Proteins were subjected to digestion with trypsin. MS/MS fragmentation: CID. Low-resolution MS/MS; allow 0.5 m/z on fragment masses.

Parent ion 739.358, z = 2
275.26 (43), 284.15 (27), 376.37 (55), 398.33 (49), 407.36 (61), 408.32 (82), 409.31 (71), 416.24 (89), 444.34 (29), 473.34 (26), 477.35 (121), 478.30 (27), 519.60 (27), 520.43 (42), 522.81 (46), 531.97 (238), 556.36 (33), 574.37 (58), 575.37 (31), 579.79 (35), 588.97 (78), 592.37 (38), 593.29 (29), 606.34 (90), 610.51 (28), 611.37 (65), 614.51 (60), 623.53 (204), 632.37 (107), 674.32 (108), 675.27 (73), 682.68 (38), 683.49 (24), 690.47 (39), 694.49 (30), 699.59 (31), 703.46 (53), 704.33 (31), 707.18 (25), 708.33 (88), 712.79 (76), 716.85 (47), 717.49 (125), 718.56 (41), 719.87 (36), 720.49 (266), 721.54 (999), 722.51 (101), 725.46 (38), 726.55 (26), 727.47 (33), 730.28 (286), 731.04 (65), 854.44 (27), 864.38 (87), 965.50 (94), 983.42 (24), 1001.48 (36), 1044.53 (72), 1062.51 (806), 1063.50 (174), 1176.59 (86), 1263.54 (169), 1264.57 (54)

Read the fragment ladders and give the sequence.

The uncharged mass of the precursor at m/z 739.358 (2+) is 1476.701 Da.

y series from the C-terminal end, starting value H2O + H+ (19.018):
y2 275.26: +256.24 = a gap consistent with K/Q + K/Q
y3 376.37: +101.11 = T
y4 477.35: +100.98 = T
y5 606.34: +128.99 = E
y7 864.38: +258.04 = a gap consistent with E + E
y8 965.50: +101.12 = T
y9 1062.51: +97.01 = P
y10 1176.59: +114.08 = N
y11 1263.54: +86.95 = S
From the last y ion to the whole peptide (MH+): 214.17 = a gap (could be D + V, or L/I + T, in either order)

Take a proton (1.007) as the start and read the b series from the N-terminus:
b? 416.24: +415.23 = a gap, not read here
b? 1001.48: +585.24 = a gap, not read here

Combined: <214.17>SNPT<258.04>ETT<256.24>. These steps give only the mass of each gap.

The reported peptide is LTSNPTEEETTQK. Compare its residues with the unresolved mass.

Gap 214.17 -> LT (214.132)
Gap 258.04 -> EE (258.085)
Gap 256.24 -> QK (256.154)
Its calculated mass is 1476.694 Da, and the precursor gives 1476.701.

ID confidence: high
Fragment ions: 275.26 is y2; 376.37 is y3; 477.35 is y4; 606.34 is y5; 864.38 is y7; 965.50 is y8; 1062.51 is y9; 531.97 is y9^2; 1176.59 is y10; 588.97 is y10^2; 1263.54 is y11; 632.37 is y11^2; 416.24 is b4; 1001.48 is b9; 1044.53 is y9-H2O; 623.53 is y11-H2O^2; 284.15 is b3-H2O; 398.33 is b4-H2O; 725.46 is b7-H2O; 854.44 is b8-H2O; 983.42 is b9-H2O; 730.28 is prec-H2O^2; 478.30 is y4 isotope; 1063.50 is y9 isotope; 1264.57 is y11 isotope